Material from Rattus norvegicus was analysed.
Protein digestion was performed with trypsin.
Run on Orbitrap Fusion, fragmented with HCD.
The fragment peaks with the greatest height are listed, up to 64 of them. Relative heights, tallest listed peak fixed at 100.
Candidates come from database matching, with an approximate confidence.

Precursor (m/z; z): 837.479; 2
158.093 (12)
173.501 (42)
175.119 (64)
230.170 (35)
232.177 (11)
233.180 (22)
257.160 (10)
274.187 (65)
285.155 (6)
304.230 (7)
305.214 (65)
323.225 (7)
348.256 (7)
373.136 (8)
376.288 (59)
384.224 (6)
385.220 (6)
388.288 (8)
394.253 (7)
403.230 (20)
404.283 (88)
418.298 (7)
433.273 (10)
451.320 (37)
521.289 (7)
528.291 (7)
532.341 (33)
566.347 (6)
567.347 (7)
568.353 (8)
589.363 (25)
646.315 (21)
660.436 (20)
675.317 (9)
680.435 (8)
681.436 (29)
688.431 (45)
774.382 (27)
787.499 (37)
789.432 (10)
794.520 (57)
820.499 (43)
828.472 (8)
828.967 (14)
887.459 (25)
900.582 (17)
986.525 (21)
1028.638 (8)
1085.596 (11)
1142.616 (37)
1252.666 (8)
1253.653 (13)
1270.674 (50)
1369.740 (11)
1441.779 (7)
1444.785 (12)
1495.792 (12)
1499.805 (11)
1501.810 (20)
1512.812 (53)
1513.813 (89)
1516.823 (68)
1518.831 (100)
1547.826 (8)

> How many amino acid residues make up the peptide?
It has 13 residues.

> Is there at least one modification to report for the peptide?
Yes, the peptide is modified: a TMTpro tag on the N-terminus.

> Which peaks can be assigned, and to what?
{"175.119": "y1 +R", "274.187": "y2 +V", "403.230": "y3 +E", "646.315": "y6 +GGE", "887.459": "y8 +LQ", "986.525": "y9 +V", "1085.596": "y10 +V", "1142.616": "y11 +G", "1270.674": "y12 +Q", "404.283": "b1 +[TMTpro]-V", "532.341": "b2 +Q", "589.363": "b3 +G", "688.431": "b4 +V", "787.499": "b5 +V", "900.582": "b6 +L", "1028.638": "b7 +Q", "158.093": "y1-NH3", "257.160": "y2-NH3", "385.220": "y3-H2O", "1252.666": "y12-H2O", "1253.653": "y12-NH3", "376.288": "a1", "660.436": "a4", "828.472": "precursor-H2O++", "828.967": "precursor-NH3++", "285.155": "int QGV", "373.136": "int GGEE", "384.224": "int QGVV", "305.214": "intact tag"}

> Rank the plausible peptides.
[TMTpro]-VQGVVLQGGEEVR, high, 99%

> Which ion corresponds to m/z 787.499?
m/z 787.499 corresponds to b5, i.e. the first 5 residues (VQGVV), charge 1+.

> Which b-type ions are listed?
b1, b2, b3, b4, b5, b6 and b7.

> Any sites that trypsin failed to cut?
No.

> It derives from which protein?
Pyridine nucleotide-disulfide oxidoreductase domain-containing protein 2 (Pyroxd2, Q68FT3), residues 322 to 334.